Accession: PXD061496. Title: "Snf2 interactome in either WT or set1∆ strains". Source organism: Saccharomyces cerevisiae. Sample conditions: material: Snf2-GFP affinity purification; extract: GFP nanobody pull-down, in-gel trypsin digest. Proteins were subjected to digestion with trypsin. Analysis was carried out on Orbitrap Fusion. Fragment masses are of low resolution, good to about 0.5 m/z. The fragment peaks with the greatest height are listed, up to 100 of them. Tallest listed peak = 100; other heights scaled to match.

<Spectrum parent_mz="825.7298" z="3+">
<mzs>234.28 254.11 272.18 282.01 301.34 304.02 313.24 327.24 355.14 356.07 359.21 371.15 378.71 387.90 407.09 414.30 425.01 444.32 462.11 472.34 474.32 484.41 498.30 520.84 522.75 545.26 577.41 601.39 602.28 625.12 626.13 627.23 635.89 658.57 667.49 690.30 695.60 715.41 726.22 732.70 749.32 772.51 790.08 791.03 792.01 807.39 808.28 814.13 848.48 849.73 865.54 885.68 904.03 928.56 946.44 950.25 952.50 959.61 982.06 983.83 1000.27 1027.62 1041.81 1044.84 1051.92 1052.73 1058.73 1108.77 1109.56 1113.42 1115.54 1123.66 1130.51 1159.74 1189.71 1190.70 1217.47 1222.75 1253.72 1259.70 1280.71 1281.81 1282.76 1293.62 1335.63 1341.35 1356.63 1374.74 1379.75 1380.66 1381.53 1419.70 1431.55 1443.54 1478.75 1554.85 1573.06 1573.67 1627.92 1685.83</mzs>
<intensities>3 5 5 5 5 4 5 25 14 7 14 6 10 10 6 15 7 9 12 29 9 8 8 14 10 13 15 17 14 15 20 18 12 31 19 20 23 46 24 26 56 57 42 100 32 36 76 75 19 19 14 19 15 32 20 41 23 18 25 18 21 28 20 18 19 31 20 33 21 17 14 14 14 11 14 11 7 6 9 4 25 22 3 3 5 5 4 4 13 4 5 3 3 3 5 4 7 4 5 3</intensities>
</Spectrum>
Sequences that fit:
* ESGVEEEEELK[+57.0215]DSEINEILAR, probability 0.15
* ESGVEEEEELKDSEINE[+57.0215]ILAR, probability 0.15
* ESGVEEE[+57.0215]EELKDSEINEILAR, probability 0.10
* ESGVEE[+57.0215]EEELKDSEINEILAR, probability 0.10
Fragment matches (best match): y6 = 715.41; b11++ or y16+++ = 658.57; y4 = 472.34; y9-NH3 = 1027.62; y17++ = 1051.92; y5 = 601.39; b10-H2O = 1113.42; y3 = 359.21; y19++ = 1130.51; b19++ = 1115.54; b4-H2O = 355.14; y10 = 1159.74; y9++ = 522.75; a5 = 474.32; y5++ = 301.34; b12 = 1431.55